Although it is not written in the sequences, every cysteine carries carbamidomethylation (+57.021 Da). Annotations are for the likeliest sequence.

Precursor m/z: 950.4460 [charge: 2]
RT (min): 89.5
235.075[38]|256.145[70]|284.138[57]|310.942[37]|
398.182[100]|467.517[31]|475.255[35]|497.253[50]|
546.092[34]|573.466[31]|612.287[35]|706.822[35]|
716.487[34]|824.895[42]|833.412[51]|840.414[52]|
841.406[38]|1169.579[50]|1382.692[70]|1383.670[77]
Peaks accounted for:
y7+: 840.414
y10+: 1169.579
y12+: 1382.692
y14++: 833.412
b2+: 235.075
y14-NH3++: 824.895
internal PWN: 398.182
internal PWNV: 497.253
Match: SM[Oxidation]PWNVDTLSK[Lactyl]DGFSK
Estimated probability: 25%
Close rivals: SM[Oxidation]PWNVDTLSKDGFSK[Lactyl] (prob. 15%); something unlisted (prob. 60%)
The site of the modification is ambiguous.

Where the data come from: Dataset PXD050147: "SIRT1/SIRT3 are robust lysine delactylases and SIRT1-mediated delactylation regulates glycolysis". The origin of the sample is Homo sapiens. Sample conditions: strain: HepG2; material: cells; health: hepatoblastoma; genotype: wild type; extract: lysine lactylation peptide enrichment (pan anti-Kla). The enzyme used for digestion was trypsin. Fragmentation was carried out by HCD, with Q Exactive HF as the instrument.